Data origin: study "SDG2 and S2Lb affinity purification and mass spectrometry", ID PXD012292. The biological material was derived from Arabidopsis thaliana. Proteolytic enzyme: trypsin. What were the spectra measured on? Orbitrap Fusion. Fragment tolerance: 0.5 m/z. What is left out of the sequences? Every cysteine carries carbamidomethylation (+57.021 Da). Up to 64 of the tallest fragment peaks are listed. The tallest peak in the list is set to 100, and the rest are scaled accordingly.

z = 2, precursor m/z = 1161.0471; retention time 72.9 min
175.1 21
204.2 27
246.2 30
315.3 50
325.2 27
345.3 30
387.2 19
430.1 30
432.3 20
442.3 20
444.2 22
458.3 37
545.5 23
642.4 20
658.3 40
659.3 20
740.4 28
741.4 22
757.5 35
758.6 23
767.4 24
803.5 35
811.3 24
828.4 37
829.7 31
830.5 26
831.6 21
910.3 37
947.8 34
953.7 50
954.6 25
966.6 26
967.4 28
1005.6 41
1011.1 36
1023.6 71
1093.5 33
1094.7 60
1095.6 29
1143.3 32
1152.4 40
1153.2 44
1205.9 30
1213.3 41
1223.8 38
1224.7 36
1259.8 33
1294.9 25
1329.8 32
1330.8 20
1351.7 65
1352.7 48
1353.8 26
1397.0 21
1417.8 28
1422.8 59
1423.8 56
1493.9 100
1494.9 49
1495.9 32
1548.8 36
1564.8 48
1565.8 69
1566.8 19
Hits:
#1 AENDLDVAAAQEAGYEESLVAR - confident, 99%
Mods: none
Chemical formula: C97H153N27O39
Theoretical neutral mass: 2320.0819 Da
Bond coverage: 17 of 21
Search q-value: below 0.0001
Measured neutral mass: 2320.080 Da
Order not fixed by the main ion series: A1-N3, L5-D6
Peak assignments:
175.1	y1
246.2	y2
345.3	y3
458.3	y4
545.5	y5
803.5	y7
966.6	y8
1023.6	y9
1094.7	y10
1223.8	y11
1351.7	y12
1422.8	y13
1493.9	y14
1564.8	y15
315.3	b3
430.1	b4
658.3	b6
757.5	b7
828.4	b8
740.4	b7-NH3
811.3	b8-NH3
1152.4	parent-H2O(2+)
659.3	b6+i
1095.6	y10+i
1224.7	y11+i
1352.7	y12+i
1423.8	y13+i
1494.9	y14+i